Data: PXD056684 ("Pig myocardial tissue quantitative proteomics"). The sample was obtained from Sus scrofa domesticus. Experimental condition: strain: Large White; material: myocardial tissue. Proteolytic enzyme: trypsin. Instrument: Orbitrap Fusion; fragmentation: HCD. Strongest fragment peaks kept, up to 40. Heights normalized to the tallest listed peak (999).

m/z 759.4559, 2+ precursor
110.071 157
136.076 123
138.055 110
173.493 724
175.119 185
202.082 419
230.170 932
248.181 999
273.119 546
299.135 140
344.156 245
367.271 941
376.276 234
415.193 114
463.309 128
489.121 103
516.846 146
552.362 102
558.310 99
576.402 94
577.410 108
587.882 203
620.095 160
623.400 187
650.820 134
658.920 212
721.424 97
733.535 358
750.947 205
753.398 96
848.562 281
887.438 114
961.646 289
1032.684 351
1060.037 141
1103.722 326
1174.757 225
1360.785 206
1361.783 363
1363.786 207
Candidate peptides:
- SNAAAAALDK(+229.16)K(+229.16)	0.99
Elemental formula: C60[13C]8H118N16[15N]2O20
Calculated mass: 1516.8979 Da
Precursor mass error: -0.4 ppm
Intensity explained: 50%
Backbone bonds with an ion: 9 of 10
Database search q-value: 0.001
Neutral mass: 1516.897 Da
Marked peaks:
202.082	b2
230.170	intact tag
273.119	b3
344.156	b4
376.276	y1
415.193	b5
516.846	y5^2
552.362	y6^2
587.882	y7^2
623.400	y8^2
658.920	y9^2
733.535	y2
750.947	parent-NH3^2
848.562	y3
961.646	y4
1032.684	y5
1103.722	y6
1174.757	y7